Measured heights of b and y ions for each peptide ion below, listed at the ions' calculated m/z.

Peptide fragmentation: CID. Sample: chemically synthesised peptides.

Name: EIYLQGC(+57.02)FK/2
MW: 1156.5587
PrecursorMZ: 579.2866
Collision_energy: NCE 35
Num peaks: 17
243.134 7 b2
294.181 5 y2
376.692 1 y6^2
406.197 7 b3
454.212 5 y3
458.223 36 y7^2
511.233 100 y4
514.765 1 y8^2
519.281 6 b4
639.292 66 y5
647.340 7 b5
704.361 1 b6
752.376 27 y6
864.392 1 b7
915.439 38 y7
1011.460 2 b8
1028.523 1 y8

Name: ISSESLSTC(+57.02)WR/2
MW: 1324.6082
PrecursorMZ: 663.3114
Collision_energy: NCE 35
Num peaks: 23
201.123 3 b2
288.155 1 b3
355.158 1 y5^2
361.198 15 y2
417.198 7 b4
455.216 1 y7^2
504.230 11 b5
519.737 1 y8^2
521.229 27 y3
563.253 22 y9^2
606.769 7 y10^2
617.314 24 b6
622.277 45 y4
704.346 4 b7
709.309 100 y5
805.394 3 b8
822.393 30 y6
909.425 41 y7
965.424 5 b9
1038.467 8 y8
1125.499 22 y9
1151.504 4 b10
1212.531 6 y10

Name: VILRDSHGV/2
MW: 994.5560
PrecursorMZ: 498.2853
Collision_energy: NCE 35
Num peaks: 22
175.108 5 y2
200.103 1 y4^2
213.160 9 b2
299.190 1 b5^2
312.167 6 y3
326.244 1 b3
335.667 1 y6^2
342.706 1 b6^2
392.209 15 y7^2
399.199 27 y4
411.235 69 b7^2
439.746 95 b8^2
448.751 100 y8^2
482.345 5 b4
514.226 3 y5
597.372 57 b5
670.327 7 y6
684.404 18 b6
783.411 39 y7
821.463 17 b7
878.484 1 b8
896.495 3 y8

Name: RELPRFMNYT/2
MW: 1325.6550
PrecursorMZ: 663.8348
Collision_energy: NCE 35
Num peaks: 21
283.129 7 y2
286.151 22 b2
326.698 23 b5^2
397.172 3 y3
399.235 24 b3
400.232 19 b6^2
465.753 23 b7^2
496.288 6 b4
521.263 14 y8^2
522.774 57 b8^2
528.212 15 y4
585.784 16 y9^2
604.306 100 b9^2
652.389 22 b5
675.281 4 y5
831.382 12 y6
928.435 24 y7
930.498 12 b7
1041.519 41 y8
1170.561 29 y9
1207.604 3 b9

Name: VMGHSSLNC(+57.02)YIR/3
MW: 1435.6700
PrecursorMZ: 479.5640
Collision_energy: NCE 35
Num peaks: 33
175.119 9 y1
213.102 2 b4^2
226.137 1 y3^2
231.116 9 b2
256.618 2 b5^2
288.138 20 b3
288.203 20 y2
300.134 4 b6^2
306.152 13 y4^2
356.676 10 b7^2
363.174 29 y5^2
413.697 24 b8^2
419.716 7 y6^2
425.197 6 b4
451.266 79 y3
463.232 8 y7^2
493.713 15 b9^2
506.748 5 y8^2
512.229 2 b5
575.244 9 b10^2
575.277 9 y9^2
599.261 7 b6
603.788 100 y10^2
611.297 52 y4
631.786 5 b11^2
669.308 73 y11^2
712.345 18 b7
725.340 23 y5
826.388 9 b8
838.424 2 y6
925.456 1 y7
986.418 1 b9
1012.488 2 y8

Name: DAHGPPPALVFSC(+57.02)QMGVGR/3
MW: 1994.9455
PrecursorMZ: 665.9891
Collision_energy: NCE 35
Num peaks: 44
191.079 1 b4^2
232.140 14 y2
260.139 1 y5^2
288.132 1 b6^2
324.130 1 b3
324.168 1 y6^2
331.209 6 y3
336.659 1 b7^2
372.177 2 b8^2
381.152 1 b4
388.230 17 y4
404.184 2 y7^2
428.719 6 b9^2
447.700 4 y8^2
478.204 22 b5
478.253 22 b10^2
519.271 10 y5
521.234 13 y9^2
551.788 11 b11^2
570.768 5 y10^2
575.257 1 b6
595.304 12 b12^2
627.310 2 y11^2
647.329 15 y6
672.310 1 b7
675.319 1 b13^2
739.348 15 b14^2
743.347 3 b8
759.881 1 y14^2
804.869 36 b15^2
807.360 11 y7
808.408 2 y15^2
833.379 21 b16^2
856.431 8 b9
882.913 100 b17^2
894.392 15 y8
911.424 11 b18^2
940.967 1 y18^2
955.500 12 b10
1041.460 13 y9
1102.568 2 b11
1140.529 1 y10
1189.600 1 b12
1349.631 1 b13

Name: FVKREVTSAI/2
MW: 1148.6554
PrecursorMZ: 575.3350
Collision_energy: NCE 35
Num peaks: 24
203.139 9 y2
247.144 6 b2
290.171 5 y3
330.695 1 b5^2
375.239 2 b3
380.229 3 b6^2
388.219 2 y7^2
391.219 5 y4
430.753 8 b7^2
452.267 27 y8^2
474.269 15 b8^2
490.287 4 y5
501.801 44 y9^2
509.788 100 b9^2
531.340 10 b4
619.330 1 y6
660.383 5 b5
759.451 26 b6
775.431 9 y7
860.499 8 b7
903.526 10 y8
947.531 5 b8
1002.594 4 y9
1018.568 7 b9

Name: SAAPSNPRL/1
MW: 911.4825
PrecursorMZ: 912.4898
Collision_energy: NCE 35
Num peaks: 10
385.256 53 y3
414.198 3 b5
499.299 11 y4
528.241 11 b6
586.331 2 y5
625.294 2 b7
683.383 35 y6
754.421 18 y7
781.395 100 b8
825.458 8 y8

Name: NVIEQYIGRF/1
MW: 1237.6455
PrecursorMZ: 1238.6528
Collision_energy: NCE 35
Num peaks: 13
379.209 1 y3
456.245 3 b4
492.293 3 y4
584.304 5 b5
655.356 7 y5
747.367 18 b6
783.415 67 y6
860.451 9 b7
912.457 7 y7
917.473 2 b8
1025.542 4 y8
1073.574 100 b9
1124.610 3 y9

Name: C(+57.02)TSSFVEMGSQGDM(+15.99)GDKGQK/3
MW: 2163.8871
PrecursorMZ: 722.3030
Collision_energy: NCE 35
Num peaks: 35
262.086 7 b2
275.171 1 y2
288.161 1 y5^2
332.193 2 y3
349.118 2 b3
390.189 4 y7^2
436.150 1 b4
460.288 4 y4
476.214 4 y9^2
540.243 2 y10^2
575.315 3 y5
583.218 4 b5
583.759 4 y11^2
612.270 6 y12^2
632.336 4 y6
677.790 6 y13^2
682.286 2 b6
742.311 18 y14^2
779.372 3 y7
791.845 23 y15^2
811.329 2 b7
865.380 26 y16^2
894.399 1 y8
908.896 21 y17^2
942.370 4 b8
945.869 5 b18^2
951.420 3 y9
952.412 100 y18^2
1002.935 9 y19^2
1079.479 1 y10
1086.423 1 b10
1223.532 1 y12
1271.503 1 b12
1354.573 1 y13
1386.530 1 b13

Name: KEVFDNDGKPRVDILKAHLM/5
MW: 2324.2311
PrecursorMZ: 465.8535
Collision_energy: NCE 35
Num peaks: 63
150.058 13 y1
179.110 1 b3^2
200.449 1 y5^3
236.123 1 y4^2
238.144 1 y6^3
252.644 1 b4^2
258.145 5 b2
263.142 23 y2
275.839 1 y7^3
300.170 5 y5^2
310.158 4 b5^2
314.181 1 y8^3
345.170 4 b9^3
347.204 2 y9^3
356.712 3 y6^2
357.213 31 b3
367.179 4 b6^2
377.521 4 b10^3
399.238 17 y10^3
400.201 15 y3
413.254 36 y7^2
424.693 5 b7^2
429.554 6 b11^3
431.588 26 y11^3
453.204 26 b8^2
471.238 7 y4
474.287 4 y12^3
493.294 100 y13^3
500.920 16 b13^3
504.282 16 b4
520.302 23 y9^2
531.636 61 y14^3
538.614 15 b14^3
565.777 6 b10^2
569.651 75 y15^3
576.309 10 b15^3
598.353 4 y10^2
599.333 15 y5
607.993 39 y16^3
619.007 38 b16^3
619.309 38 b5
646.879 42 y11^2
657.016 45 y17^3
688.373 3 b18^3
690.038 5 y18^3
693.362 2 b12^2
712.417 3 y6
726.067 1 b19^3
733.053 3 y19^3
733.352 3 b6
739.437 4 y13^2
807.418 3 b14^2
825.502 2 y7
848.378 7 b7
853.972 1 y15^2
905.400 2 b8
911.486 1 y16^2
940.528 1 y8
963.526 1 b17^2
985.020 1 y17^2
1034.554 1 y18^2
1039.597 1 y9
1292.751 1 y11

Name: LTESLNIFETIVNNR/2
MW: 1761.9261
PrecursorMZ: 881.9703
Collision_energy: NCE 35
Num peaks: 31
289.162 4 y2
344.182 1 b3
403.205 23 y3
423.227 1 y7^2
431.214 1 b4
496.762 1 y8^2
502.273 40 y4
544.298 3 b5
553.304 1 y9^2
610.325 1 y10^2
615.357 18 y5
658.341 7 b6
710.383 1 y12^2
716.405 31 y6
771.425 21 b7
774.904 5 y13^2
825.428 1 y14^2
845.448 31 y7
918.493 6 b8
992.516 100 y8
1047.536 8 b9
1105.600 20 y9
1148.583 5 b10
1219.643 39 y10
1261.667 7 b11
1332.727 4 y11
1360.736 11 b12
1419.759 8 y12
1474.779 4 b13
1548.802 1 y13
1588.822 1 b14